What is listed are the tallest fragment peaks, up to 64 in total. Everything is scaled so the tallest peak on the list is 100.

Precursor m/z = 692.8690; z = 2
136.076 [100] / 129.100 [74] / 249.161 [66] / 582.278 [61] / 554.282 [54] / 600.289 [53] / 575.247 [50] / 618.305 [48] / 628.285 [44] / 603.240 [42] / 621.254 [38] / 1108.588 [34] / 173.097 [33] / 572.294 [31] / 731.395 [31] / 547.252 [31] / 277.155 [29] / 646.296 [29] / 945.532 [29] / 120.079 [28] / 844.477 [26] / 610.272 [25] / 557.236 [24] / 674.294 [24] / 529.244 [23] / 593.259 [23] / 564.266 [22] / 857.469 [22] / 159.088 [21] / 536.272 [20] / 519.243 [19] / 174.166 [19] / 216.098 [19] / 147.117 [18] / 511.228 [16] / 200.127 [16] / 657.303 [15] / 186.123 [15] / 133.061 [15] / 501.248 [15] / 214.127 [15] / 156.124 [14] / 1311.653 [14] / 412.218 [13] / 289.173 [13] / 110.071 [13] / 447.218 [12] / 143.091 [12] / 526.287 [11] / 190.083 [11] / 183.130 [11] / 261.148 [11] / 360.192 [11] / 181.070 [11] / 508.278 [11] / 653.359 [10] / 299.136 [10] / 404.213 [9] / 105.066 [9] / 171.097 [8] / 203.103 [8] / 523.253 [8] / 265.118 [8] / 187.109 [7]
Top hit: YLYTLIVN[+0.9840]DAAK 0.99
Theoretical neutral mass: 1383.7286 Da
Precursor mass error: -3.7 ppm
Order not fixed by the main ion series: Y1-L2, D9-K12
Fragment matches:
136.076 [100] <immonium Y> / 129.100 [74] <?> / 249.161 [66] <a2> / 582.278 [61] <?> / 554.282 [54] <?> / 600.289 [53] <y6-H2O> / 575.247 [50] <?> / 618.305 [48] <y6> / 628.285 [44] <?> / 603.240 [42] <?> / 621.254 [38] <?> / 1108.588 [34] <y10> / 173.097 [33] <?> / 572.294 [31] <?> / 731.395 [31] <y7> / 547.252 [31] <?> / 277.155 [29] <b2> / 646.296 [29] <?> / 945.532 [29] <y9> / 120.079 [28] <?> / 844.477 [26] <y8> / 610.272 [25] <?> / 557.236 [24] <?> / 674.294 [24] <?> / 529.244 [23] <?> / 593.259 [23] <?> / 564.266 [22] <?> / 857.469 [22] <?> / 159.088 [21] <?> / 536.272 [20] <?> / 519.243 [19] <y5> / 174.166 [19] <?> / 216.098 [19] <?> / 147.117 [18] <?> / 511.228 [16] <?> / 200.127 [16] <?> / 657.303 [15] <?> / 186.123 [15] <?> / 133.061 [15] <?> / 501.248 [15] <?> / 214.127 [15] <?> / 156.124 [14] <?> / 1311.653 [14] <?> / 412.218 [13] <a3> / 289.173 [13] <?> / 110.071 [13] <?> / 447.218 [12] <?> / 143.091 [12] <?> / 526.287 [11] <?> / 190.083 [11] <?> / 183.130 [11] <?> / 261.148 [11] <?> / 360.192 [11] <?> / 181.070 [11] <?> / 508.278 [11] <?> / 653.359 [10] <?> / 299.136 [10] <?> / 404.213 [9] <y4> / 105.066 [9] <?> / 171.097 [8] <?> / 203.103 [8] <?> / 523.253 [8] <b4-H2O> / 265.118 [8] <?> / 187.109 [7] <?>

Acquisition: The enzyme used for digestion was trypsin.